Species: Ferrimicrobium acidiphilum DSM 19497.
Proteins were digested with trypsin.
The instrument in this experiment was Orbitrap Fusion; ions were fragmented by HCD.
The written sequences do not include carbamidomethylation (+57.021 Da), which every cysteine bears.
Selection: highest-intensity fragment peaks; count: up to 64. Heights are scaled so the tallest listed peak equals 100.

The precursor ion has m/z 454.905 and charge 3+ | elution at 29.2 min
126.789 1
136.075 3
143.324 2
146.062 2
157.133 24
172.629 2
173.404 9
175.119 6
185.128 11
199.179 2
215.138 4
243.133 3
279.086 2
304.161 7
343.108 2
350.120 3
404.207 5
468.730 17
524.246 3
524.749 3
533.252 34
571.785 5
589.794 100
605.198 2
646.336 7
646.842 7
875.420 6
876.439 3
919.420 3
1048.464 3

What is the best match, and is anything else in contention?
{"ALLEEAFRQ[Deamidated]ER": "95%"}

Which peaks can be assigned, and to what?
157.133 (a2), 175.119 (y1), 185.128 (b2), 215.138 (internal LE-28), 243.133 (internal LE), 304.161 (y2), 404.207 (y6^2+), 468.730 (y7^2+), 524.246 (y8-18^2+), 524.749 (y8-18^2+ 13C), 533.252 (y8^2+), 589.794 (y9^2+), 646.336 (y10^2+), 646.842 (y10^2+ 13C), 919.420 (y7-17), 1048.464 (y8-17)